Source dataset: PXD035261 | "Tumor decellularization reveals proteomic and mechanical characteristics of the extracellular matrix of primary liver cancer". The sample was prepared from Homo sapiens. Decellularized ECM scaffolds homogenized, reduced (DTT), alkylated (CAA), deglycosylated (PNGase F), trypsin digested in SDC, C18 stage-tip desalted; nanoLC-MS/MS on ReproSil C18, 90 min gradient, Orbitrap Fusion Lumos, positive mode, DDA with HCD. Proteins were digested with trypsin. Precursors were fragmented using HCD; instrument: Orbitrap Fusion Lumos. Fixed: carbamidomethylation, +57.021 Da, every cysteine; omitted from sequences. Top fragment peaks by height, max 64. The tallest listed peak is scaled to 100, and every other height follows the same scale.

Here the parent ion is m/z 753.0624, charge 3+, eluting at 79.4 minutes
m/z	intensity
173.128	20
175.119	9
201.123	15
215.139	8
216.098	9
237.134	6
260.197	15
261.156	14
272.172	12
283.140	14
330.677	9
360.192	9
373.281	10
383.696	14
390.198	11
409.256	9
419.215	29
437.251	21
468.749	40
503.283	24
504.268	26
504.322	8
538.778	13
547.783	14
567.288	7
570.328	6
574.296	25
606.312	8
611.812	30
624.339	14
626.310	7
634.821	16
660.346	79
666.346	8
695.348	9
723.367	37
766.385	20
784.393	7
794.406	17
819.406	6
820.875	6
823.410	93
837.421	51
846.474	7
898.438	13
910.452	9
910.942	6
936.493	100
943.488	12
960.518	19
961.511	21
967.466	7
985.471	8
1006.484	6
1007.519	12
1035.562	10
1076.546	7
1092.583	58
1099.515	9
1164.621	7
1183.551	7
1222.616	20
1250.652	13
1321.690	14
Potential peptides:
  PAGGGVGAGAAAVASAGVIYPYQPR (99%)
Modifications: none | Elemental formula: C101H157N29O30 | Calculated mass: 2256.1651 Da | Explained intensity: 51% | Bond coverage: 14 of 24 | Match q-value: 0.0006 | Stretches of unproven order: P1-G4, G5-A8, G9-A10, S15-A16, P21-Q23
Assignments:
ion	m/z
y1	175.119
SAG internal	216.098
y2	272.172
b4	283.140
y5++	330.677
y7++	468.749
b8	567.288
y5	660.346
b10	695.348
b11	766.385
b12-H2O	819.406
y6	823.410
b12	837.421
b13	936.493
b14	1007.519
y8	1035.562
b15-H2O	1076.546
y9	1092.583
b17	1222.616
y11	1250.652
b18	1321.690